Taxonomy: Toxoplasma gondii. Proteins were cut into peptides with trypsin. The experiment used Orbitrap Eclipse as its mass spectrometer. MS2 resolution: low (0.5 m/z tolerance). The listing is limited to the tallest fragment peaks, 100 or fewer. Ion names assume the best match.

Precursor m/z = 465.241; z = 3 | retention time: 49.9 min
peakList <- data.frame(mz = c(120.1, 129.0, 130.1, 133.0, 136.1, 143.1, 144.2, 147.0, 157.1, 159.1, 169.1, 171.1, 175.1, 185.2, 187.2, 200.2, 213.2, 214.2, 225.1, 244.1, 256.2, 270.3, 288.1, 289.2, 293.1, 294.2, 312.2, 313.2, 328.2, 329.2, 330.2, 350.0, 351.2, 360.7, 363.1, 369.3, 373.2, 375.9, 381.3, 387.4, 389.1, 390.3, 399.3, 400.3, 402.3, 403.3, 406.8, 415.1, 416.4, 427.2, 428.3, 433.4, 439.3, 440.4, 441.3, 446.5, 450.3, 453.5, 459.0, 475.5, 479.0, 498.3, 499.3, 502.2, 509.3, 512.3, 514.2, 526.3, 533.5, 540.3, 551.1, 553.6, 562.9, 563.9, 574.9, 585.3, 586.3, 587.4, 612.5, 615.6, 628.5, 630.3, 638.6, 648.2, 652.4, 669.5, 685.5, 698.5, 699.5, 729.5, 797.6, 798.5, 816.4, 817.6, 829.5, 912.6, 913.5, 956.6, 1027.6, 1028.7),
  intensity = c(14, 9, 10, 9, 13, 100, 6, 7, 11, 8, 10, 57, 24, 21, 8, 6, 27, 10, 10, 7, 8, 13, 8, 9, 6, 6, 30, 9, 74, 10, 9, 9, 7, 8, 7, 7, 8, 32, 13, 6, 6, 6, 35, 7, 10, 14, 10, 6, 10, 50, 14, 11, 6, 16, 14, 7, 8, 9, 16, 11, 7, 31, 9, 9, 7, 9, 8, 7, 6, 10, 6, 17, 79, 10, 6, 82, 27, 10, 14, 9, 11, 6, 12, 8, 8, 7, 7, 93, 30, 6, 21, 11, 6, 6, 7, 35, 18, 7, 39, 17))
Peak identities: [(143.1, "a_2"), (171.1, "b_2"), (175.1, "y_1"), (270.3, "b_3"), (294.2, "y_2-H2O"), (312.2, "y_2"), (350.0, "y_6 2+"), (375.9, "y_10 3+"), (390.3, "y_7-H2O 2+"), (399.3, "y_7 2+"), (441.3, "y_3"), (498.3, "y_4"), (499.3, "y_4 13C"), (514.2, "y_9 2+"), (562.9, "y_10 2+"), (585.3, "y_5"), (586.3, "y_5 13C"), (612.5, "y_11 2+"), (698.5, "y_6"), (699.5, "y_6 13C"), (797.6, "y_7"), (798.5, "y_7 13C"), (912.6, "y_8"), (913.5, "y_8 13C"), (1027.6, "y_9"), (1028.7, "y_9 13C")]
Putative IDs:
1. GIVPDDVLSGEHR (0.99)
Bonds covered: 11 of 12
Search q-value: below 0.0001
From protein: Uncharacterized protein (TGME49_209490, S8F8V2)
Observed mass: 1392.701 Da
Order taken from the database: G1-I2